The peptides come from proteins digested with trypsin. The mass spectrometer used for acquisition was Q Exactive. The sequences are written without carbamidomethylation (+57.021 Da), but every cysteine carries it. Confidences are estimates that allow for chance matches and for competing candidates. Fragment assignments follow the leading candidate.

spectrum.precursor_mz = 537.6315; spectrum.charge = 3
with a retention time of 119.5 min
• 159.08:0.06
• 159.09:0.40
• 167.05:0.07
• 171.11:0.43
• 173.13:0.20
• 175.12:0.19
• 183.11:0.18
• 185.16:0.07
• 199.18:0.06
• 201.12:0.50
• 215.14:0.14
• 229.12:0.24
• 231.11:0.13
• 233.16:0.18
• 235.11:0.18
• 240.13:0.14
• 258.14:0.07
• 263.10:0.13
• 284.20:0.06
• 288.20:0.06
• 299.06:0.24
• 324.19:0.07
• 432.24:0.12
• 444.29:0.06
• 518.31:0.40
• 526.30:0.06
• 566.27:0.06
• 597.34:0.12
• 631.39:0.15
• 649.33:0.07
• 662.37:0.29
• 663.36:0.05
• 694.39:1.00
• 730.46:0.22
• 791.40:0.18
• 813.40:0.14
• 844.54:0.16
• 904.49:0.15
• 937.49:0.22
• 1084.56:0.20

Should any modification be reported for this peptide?
No modification to report.

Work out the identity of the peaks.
{"y1": 175.12, "y4": 526.30, "y5": 597.34, "y6": 694.39, "y8": 937.49, "y9": 1084.56, "b2": 171.11, "internal VTG-H2O": 240.13, "internal VTG": 258.14, "immonium W": 159.09}

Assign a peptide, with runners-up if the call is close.
GIVTGVFGWPAIHTR
Confidence: 0.99
Other possibilities: -

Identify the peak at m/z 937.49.
m/z: 937.49 | Ion: y8 | Description: the last 8 residues (GWPAIHTR), charge 1+

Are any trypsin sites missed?
None present.

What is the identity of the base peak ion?
The ion observed at m/z 694.39 is y6. It represents the last 6 residues (PAIHTR), charge 1+.